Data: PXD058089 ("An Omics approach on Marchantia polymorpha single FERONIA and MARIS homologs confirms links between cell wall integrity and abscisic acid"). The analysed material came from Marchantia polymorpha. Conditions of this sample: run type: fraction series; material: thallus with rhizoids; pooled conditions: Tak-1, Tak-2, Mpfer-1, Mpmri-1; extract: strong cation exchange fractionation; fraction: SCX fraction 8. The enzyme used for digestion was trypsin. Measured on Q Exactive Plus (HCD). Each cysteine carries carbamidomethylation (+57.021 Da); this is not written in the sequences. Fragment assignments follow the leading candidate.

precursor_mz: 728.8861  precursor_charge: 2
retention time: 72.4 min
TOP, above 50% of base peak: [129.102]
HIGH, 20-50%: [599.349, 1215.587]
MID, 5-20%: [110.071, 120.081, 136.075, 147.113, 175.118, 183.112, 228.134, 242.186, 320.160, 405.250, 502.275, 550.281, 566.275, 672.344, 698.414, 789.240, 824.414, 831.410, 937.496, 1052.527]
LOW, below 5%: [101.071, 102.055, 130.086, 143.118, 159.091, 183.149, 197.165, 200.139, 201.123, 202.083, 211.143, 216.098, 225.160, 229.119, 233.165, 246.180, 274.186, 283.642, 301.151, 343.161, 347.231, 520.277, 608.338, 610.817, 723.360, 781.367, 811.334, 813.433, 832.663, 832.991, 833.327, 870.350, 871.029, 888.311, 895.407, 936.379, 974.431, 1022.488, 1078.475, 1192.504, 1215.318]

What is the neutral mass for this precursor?
It comes to 1455.758 Da, via (m/z − 1.00728) × 2.

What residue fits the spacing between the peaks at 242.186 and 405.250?
A gap of 163.064 fits tyrosine (Y), residue mass 163.063.

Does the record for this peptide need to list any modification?
No, none to report.

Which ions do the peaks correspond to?
m/z 120.08: imm F
m/z 129.10: y1-H2O
m/z 130.09: y1-NH3
m/z 136.08: imm Y
m/z 147.11: y1
m/z 225.16: b2-NH3
m/z 242.19: b2
m/z 246.18: y2
m/z 347.23: y3
m/z 405.25: b3
m/z 520.28: b4
m/z 608.34: y5
m/z 672.34: y11^2
m/z 723.36: y6
m/z 824.41: y7
m/z 937.50: y8
m/z 1052.53: y9
m/z 1215.59: y10

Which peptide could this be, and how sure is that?
1. LKYDLTDNFTVK 99%

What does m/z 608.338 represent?
That's y5 at m/z 608.338, in other words the last 5 residues (NFTVK), charge 1+.